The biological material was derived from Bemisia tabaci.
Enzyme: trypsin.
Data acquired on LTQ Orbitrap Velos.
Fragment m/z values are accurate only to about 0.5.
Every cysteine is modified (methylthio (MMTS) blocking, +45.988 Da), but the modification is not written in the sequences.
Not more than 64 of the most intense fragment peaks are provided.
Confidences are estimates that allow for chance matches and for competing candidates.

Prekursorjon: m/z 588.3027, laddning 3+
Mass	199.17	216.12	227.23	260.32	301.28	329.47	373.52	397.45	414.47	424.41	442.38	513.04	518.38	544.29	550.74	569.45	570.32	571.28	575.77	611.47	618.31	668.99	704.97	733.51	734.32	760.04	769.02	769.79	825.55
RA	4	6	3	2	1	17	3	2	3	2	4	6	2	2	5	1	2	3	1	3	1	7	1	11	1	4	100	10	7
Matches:
* LLAEDADSKSDEVSRK | 0.90
Modifications: none; Explained intensity: 71%; Residues whose order the peaks leave open: A3-E4, A6-D7, S8-K16
Labelled peaks:
| m/z | ion |
|---|---|
| 199.17 | a2 |
| 227.23 | b2 |
| 513.04 | y14 3+ |
| 518.38 | y9 2+ |
| 550.74 | y15 3+ |
| 611.47 | y11 2+ |
| 668.99 | y12 2+ |
| 733.51 | y6 or y13 2+ |
| 760.04 | y14-H2O 2+ |
| 769.02 | y14 2+ |
| 825.55 | y15 2+ |